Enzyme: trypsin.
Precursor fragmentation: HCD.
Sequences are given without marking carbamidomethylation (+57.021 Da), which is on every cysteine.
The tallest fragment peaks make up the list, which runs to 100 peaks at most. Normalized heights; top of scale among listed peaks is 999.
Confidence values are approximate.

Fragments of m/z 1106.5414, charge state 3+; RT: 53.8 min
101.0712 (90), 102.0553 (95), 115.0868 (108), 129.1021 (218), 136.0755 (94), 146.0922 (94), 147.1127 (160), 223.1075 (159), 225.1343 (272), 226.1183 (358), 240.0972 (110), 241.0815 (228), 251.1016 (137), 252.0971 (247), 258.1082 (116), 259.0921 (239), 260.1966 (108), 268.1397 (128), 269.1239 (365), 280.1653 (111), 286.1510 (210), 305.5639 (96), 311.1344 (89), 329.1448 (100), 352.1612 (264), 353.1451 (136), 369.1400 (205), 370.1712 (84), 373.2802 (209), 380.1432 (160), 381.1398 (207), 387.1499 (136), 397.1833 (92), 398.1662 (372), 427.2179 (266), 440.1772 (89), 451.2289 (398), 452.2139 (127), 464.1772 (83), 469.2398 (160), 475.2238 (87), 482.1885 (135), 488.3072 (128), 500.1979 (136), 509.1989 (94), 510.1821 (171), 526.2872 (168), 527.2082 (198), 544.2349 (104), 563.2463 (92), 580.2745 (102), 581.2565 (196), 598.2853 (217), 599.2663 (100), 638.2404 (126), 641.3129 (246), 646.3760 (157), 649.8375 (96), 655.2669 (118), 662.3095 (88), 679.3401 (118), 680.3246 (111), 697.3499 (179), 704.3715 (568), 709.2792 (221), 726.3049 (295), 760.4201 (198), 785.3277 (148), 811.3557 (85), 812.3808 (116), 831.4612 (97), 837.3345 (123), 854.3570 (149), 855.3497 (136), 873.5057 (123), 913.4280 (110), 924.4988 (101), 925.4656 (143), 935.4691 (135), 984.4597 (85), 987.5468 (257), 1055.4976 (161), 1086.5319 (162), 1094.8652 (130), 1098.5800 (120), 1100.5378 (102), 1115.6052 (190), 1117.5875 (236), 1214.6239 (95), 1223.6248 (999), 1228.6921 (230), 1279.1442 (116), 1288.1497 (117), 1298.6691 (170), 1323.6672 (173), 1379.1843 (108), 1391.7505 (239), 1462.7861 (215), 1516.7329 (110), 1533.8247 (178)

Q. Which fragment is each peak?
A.
- 101.0712: a_1+
- 102.0553: immonium E
- 129.1021: y_1-H2O+
- 136.0755: immonium Y
- 147.1127: y_1+
- 240.0972: internal EQ-H2O
- 241.0815: internal EE-H2O
- 258.1082: internal EQ
- 259.0921: internal EE
- 260.1966: y_2+
- 268.1397: b_2-H2O+
- 269.1239: b_2-NH3+
- 286.1510: b_2+
- 311.1344: internal EQA-H2O
- 329.1448: internal EQA
- 369.1400: internal EEQ-H2O
- 373.2802: y_3+
- 387.1499: internal EEQ
- 397.1833: b_3-H2O+
- 398.1662: b_3-NH3+
- 488.3072: y_4+
- 500.1979: internal PDGTE
- 527.2082: b_4-NH3+
- 544.2349: b_4+
- 599.2663: internal PDGTEV
- 646.3760: y_6+
- 655.2669: b_5-NH3+
- 726.3049: b_6-NH3+
- 760.4201: y_7+
- 831.4612: y_15++
- 854.3570: b_7-H2O+
- 855.3497: b_7-NH3+
- 873.5057: y_8+
- 924.4988: y_17++
- 987.5468: y_9+
- 1098.5800: y_10-NH3+
- 1100.5378: precursor-H2O+++
- 1115.6052: y_10+
- 1117.5875: y_21++
- 1214.6239: y_23-H2O++
- 1223.6248: y_23++
- 1228.6921: y_11+
- 1279.1442: y_24-H2O++
- 1288.1497: y_24++
- 1323.6672: y_25++
- 1379.1843: y_26-NH3++
- 1391.7505: y_12+
- 1462.7861: y_13+
- 1516.7329: y_28++
- 1533.8247: y_14+

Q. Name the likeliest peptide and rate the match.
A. QR[+0.9840]EEQAEPDGTEVADKAAYLQNLNSADLLK
Confidence in the match: 0.99

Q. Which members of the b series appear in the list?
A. b2 and b4.

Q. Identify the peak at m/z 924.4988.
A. At m/z 924.4988 the ion is y_17++, which denotes the last 17 residues (ADKAAYLQNLNSADLLK), charge 2+.

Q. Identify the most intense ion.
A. You are looking at y_23++ at m/z 1223.6248, which corresponds to the last 23 residues (PDGTEVADKAAYLQNLNSADLLK), charge 2+.

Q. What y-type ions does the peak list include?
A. y1, y2, y3, y4, y6, y7, y8, y9, y10, y11, y12, y13, y14, y15, y17, y21, y23, y24, y25 and y28.